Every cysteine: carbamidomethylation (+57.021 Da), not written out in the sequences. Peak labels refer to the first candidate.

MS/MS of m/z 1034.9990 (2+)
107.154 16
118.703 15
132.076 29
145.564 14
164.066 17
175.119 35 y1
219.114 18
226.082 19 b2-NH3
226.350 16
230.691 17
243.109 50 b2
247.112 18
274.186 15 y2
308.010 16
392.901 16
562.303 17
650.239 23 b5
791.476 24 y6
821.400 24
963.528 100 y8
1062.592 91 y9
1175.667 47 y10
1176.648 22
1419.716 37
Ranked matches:
#1 NQDEYDEIVGDQIYIVR | 0.99
Modified residues: none
Formula: C90H137N23O33
Monoisotopic mass: 2067.9749 Da
Precursor error: +4.1 ppm
Matched intensity: 58%
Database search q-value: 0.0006
Source protein: Purple acid phosphatase (LOC112275952, A0A7I4FFY1)
Protein positions: 581-597
Organism: Physcomitrium patens
Residues whose order the peaks leave open: N1-Q2, D3-Y5, D6-E7, G10-D11, Q12-I15

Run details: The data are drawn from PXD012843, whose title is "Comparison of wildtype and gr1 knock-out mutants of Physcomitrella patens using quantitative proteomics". The sample was sourced from Physcomitrium patens. The sample: material: protonema; treatment: low light; mixed genotypes: wild type background (plastid roGFP2 sensor line) and gr1 knockout. The protease here was trypsin. Acquisition details: instrument Q Exactive, fragmentation HCD.